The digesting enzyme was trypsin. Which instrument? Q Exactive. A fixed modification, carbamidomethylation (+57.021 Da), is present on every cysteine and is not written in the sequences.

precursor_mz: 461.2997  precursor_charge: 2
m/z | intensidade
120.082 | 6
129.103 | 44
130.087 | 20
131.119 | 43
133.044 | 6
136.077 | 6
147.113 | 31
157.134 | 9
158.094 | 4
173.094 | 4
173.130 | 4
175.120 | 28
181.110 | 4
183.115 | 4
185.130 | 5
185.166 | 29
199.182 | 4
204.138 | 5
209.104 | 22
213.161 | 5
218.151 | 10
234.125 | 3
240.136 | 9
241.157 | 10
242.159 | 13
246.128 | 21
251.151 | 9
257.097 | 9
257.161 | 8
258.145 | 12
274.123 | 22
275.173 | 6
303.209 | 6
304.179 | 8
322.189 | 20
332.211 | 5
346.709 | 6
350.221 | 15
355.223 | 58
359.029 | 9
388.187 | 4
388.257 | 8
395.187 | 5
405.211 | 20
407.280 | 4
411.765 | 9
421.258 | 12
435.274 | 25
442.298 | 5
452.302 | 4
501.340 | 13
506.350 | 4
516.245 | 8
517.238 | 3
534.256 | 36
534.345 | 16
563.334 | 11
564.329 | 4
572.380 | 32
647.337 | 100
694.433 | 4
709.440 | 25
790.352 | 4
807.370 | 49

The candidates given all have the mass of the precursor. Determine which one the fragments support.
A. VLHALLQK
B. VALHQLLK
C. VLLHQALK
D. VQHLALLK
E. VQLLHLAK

Answer: A, VLHALLQK. Compare the matched b and y ions: 12 for A, 4 for B, 5 for C, 2 for D and 3 for E.

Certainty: confident, 99%
Peak identities:
355.223  y6^2
129.103  y1-18
572.380  y5
147.113  y1
185.166  a2
709.440  y6
435.274  int LHAL
322.189  int LHA
130.087  y1-17
534.345  b5
350.221  b3
501.340  y4
421.258  b4
258.145  y2-17
411.765  y7^2
388.257  y3
257.161  y2-18
275.173  y2
346.709  y6-17^2
332.211  b3-18
213.161  b2
506.350  a5